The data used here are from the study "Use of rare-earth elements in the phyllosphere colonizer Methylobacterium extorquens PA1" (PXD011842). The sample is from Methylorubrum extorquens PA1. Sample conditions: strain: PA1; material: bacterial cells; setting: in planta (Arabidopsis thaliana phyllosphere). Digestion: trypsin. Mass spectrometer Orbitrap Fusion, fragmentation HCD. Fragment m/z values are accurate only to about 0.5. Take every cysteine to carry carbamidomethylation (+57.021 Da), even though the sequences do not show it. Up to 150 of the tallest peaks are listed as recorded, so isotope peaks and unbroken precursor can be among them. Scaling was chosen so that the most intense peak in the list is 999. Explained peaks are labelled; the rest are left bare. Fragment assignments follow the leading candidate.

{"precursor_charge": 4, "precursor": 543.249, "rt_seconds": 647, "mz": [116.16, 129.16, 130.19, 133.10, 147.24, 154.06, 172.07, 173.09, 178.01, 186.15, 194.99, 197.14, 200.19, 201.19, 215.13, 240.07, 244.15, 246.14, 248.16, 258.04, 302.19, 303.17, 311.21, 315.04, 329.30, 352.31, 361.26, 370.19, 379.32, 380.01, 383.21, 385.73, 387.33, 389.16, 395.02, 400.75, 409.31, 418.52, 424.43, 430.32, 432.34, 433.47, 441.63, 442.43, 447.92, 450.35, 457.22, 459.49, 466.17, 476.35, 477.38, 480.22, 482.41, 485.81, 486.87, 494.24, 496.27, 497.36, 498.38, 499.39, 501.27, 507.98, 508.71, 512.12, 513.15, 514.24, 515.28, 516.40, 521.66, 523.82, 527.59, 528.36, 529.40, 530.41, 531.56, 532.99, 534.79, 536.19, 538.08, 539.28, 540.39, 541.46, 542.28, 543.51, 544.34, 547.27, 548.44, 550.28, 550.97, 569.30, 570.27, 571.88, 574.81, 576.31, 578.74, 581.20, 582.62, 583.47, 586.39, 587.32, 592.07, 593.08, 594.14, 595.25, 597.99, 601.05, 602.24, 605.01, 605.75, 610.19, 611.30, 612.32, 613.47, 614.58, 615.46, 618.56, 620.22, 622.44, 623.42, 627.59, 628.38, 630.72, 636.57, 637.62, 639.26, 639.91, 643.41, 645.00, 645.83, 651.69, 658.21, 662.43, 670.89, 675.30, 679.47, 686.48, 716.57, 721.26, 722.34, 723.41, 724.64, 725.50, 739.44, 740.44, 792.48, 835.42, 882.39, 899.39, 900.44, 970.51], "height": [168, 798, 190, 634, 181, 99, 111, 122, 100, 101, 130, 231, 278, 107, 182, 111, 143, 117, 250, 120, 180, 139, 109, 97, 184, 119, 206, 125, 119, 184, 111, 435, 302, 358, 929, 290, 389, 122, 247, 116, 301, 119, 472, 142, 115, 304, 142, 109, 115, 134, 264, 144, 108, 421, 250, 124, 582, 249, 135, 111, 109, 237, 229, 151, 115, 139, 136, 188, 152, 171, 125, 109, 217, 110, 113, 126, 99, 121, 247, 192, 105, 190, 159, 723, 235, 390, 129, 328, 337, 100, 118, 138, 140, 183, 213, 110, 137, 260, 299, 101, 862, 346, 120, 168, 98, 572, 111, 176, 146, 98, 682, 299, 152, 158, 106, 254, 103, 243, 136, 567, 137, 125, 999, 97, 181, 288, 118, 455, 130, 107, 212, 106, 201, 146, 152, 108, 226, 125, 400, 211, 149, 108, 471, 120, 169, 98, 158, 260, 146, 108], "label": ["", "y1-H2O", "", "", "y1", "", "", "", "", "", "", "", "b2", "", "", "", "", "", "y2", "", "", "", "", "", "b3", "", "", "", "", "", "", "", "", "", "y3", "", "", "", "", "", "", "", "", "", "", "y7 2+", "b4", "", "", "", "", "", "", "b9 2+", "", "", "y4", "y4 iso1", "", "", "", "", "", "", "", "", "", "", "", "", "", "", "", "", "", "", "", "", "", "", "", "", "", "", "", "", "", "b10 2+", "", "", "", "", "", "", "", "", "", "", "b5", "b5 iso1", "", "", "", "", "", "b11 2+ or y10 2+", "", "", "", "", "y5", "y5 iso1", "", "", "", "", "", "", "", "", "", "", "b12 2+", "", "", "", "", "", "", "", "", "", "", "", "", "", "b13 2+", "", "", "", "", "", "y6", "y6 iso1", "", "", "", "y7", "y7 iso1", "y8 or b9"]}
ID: AKEQEKAGQETACQDTM[Oxidation]TK, 99%
Mods: oxidation on M17 | Calculated mass: 2168.9678 Da | Matched intensity: 27% | Cleavages seen: 13 of 18 | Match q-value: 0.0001 | Protein match: Cell envelope biogenesis protein TolA (KEC54_10485, A0A1P8QVN2) | Location: 92-110 | Species: Methylorubrum extorquens | Precursor neutral mass: 2168.967 Da